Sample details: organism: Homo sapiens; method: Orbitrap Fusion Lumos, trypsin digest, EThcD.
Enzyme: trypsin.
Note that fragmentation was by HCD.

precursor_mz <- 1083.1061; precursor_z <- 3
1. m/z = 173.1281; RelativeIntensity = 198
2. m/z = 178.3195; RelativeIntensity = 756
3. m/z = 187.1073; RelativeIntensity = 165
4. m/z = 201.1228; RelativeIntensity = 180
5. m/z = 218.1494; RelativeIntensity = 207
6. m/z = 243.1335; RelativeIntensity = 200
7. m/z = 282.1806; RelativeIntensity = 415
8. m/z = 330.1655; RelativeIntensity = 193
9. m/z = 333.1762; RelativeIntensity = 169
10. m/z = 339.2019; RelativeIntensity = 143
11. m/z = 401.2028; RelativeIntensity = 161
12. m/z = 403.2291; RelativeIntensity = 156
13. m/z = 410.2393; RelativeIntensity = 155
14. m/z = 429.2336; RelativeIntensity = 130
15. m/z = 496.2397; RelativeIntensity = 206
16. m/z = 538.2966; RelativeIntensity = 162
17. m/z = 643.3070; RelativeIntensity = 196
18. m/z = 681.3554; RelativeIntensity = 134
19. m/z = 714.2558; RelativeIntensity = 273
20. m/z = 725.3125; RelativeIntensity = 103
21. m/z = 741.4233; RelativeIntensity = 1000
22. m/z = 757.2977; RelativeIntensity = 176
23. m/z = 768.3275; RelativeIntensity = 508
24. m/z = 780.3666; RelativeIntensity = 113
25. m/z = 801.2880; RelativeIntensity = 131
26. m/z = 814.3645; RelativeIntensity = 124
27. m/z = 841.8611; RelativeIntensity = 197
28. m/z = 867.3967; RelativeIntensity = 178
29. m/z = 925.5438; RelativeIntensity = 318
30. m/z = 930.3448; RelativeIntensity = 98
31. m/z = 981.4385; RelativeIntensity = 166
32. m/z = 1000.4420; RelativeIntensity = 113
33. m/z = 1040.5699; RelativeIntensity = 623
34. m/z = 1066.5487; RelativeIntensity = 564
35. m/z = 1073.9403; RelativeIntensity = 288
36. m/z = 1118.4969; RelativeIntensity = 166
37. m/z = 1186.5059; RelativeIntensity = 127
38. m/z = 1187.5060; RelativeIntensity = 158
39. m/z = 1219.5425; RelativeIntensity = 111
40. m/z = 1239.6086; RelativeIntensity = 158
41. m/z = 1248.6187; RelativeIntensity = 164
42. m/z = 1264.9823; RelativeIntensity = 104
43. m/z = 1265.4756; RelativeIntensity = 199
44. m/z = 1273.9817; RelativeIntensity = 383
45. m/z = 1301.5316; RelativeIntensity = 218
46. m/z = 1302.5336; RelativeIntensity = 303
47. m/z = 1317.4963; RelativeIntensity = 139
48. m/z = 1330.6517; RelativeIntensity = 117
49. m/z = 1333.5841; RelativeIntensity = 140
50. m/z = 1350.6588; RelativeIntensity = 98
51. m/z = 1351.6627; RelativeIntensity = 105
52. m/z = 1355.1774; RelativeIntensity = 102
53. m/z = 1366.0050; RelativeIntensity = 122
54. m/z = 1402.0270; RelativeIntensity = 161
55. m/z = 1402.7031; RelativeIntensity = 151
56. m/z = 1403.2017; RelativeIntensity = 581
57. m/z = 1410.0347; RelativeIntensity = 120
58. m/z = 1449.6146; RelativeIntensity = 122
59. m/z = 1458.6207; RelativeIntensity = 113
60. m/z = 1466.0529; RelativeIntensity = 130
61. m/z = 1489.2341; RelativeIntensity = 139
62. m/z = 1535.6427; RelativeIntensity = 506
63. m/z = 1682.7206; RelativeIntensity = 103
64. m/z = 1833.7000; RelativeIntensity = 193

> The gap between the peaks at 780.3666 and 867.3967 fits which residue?
The separation is 87.0301, consistent with serine (S) at residue mass 87.0320.

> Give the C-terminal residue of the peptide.
Lysine (K)

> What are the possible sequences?
VSLEANSPEDEQDC[Trioxidation]FSDNTHNSHFYDAK (fairly high, 85%)

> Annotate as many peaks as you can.
187.11 -> b2+, 201.12 -> y2-NH3+, 218.15 -> y2+, 282.18 -> b3-H2O+, 330.17 -> internal-SLE, 333.18 -> y3+, 401.20 -> internal-SLEA, 429.23 -> b4+, 496.24 -> y4+, 643.31 -> y5+, 714.26 -> internal-PEDEQD, 768.33 -> y13++, 780.37 -> y6+, 841.86 -> y14++, 867.40 -> y7+, 981.44 -> y8+, 1118.50 -> y9+, 1219.54 -> y10+, 1264.98 -> y21-H2O++, 1265.48 -> y21-NH3++, 1273.98 -> y21++, 1317.50 -> y22++, 1333.58 -> y11+, 1366.01 -> y23-NH3++, 1410.03 -> y24++, 1466.05 -> y25-NH3++, 1535.64 -> y13+, 1682.72 -> y14+, 1833.70 -> y15+

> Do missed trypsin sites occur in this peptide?
There are none.

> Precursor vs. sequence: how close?
Theory gives m/z 1083.1058; the error is then +0.3 ppm.

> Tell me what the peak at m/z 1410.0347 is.
For m/z 1410.0347, the assignment is y24++: the last 24 residues (ANSPEDEQDCFSDNTHNSHFYDAK), charge 2+.